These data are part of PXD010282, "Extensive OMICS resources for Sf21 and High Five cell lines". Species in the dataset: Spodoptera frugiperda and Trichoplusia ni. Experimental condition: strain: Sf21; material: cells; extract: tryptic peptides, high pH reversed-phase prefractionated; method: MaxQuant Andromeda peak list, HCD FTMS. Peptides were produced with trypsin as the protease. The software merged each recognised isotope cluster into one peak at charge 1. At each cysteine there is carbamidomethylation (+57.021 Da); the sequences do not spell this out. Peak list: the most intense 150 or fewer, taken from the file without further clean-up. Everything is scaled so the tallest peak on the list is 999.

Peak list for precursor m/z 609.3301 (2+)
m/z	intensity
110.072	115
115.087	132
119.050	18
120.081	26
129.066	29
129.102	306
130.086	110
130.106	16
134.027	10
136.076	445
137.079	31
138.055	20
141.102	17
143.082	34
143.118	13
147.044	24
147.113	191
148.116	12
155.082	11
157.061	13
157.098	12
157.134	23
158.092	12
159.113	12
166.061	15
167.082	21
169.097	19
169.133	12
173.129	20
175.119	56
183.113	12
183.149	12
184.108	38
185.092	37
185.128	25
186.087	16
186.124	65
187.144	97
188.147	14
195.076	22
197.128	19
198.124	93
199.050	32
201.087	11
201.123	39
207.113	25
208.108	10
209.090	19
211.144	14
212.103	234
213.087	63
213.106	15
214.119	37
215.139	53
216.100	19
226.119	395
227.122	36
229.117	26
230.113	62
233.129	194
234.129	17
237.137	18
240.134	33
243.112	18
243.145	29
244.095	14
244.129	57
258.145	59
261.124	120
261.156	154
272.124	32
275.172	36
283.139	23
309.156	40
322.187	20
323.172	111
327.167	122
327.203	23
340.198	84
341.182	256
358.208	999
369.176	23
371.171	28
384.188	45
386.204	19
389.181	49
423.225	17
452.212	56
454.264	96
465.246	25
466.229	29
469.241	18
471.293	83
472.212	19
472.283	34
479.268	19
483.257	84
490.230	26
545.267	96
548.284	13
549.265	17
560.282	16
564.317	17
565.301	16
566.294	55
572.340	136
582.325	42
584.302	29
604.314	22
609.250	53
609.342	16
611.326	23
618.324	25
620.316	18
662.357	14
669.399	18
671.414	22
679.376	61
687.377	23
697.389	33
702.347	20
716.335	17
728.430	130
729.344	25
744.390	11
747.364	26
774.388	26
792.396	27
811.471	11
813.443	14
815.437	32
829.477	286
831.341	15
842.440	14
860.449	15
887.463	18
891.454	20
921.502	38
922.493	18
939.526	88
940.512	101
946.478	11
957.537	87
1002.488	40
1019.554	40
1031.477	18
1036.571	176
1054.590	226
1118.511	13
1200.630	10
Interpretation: YPQTGVTLPNK - 99%
Theoretical neutral mass: 1216.6452 Da; Mass error: +0.4 ppm; Explained intensity: 71%; Cleavages seen: 10 of 10; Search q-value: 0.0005; Neutral mass: 1216.646 Da
Explained peaks: 129.102 [y1-H2O], 130.086 [y1-NH3], 130.106 [y1-H2O iso1], 136.076 [Y immonium], 137.079 [Y immonium iso1], 147.113 [y1], 148.116 [y1 iso1], 157.098 [internal GV], 173.129 [internal VT-CO], 183.113 [internal VT-H2O], 183.149 [internal LP-CO], 184.108 [internal PN-CO], 187.144 [internal TL-CO], 188.147 [internal TL-CO iso1], 197.128 [internal TL-H2O], 198.124 [internal PQ-CO], 201.123 [internal VT], 211.144 [internal LP], 212.103 [internal PN], 213.106 [internal PN iso1], 215.139 [internal TL], 226.119 [internal PQ], 227.122 [internal PQ iso1], 230.113 [internal QT], 233.129 [a2], 234.129 [a2 iso1], 240.134 [internal TGV-H2O], 243.112 [b2-H2O], 243.145 [y2-H2O], 244.129 [y2-NH3], 258.145 [internal TGV], 261.124 [b2], 261.156 [y2], 309.156 [internal PQT-H2O], 327.167 [internal PQT], 327.203 [y6-H2O++], 340.198 [y3-H2O], 341.182 [y3-NH3], 358.208 [y3], 371.171 [b3-H2O], 384.188 [internal PQTG], 386.204 [internal QTGV], 389.181 [b3], 454.264 [y4-NH3], 471.293 [y4], 479.268 [y9++], 483.257 [internal PQTGV], 490.230 [b4], 572.340 [y5], 584.302 [internal PQTGVT], 671.414 [y6], 728.430 [y7], 747.364 [b7], 811.471 [y8-H2O], 829.477 [y8], 842.440 [b8-H2O], 860.449 [b8], 939.526 [y9-H2O], 940.512 [y9-NH3], 957.537 [y9], 1036.571 [y10-H2O], 1054.590 [y10]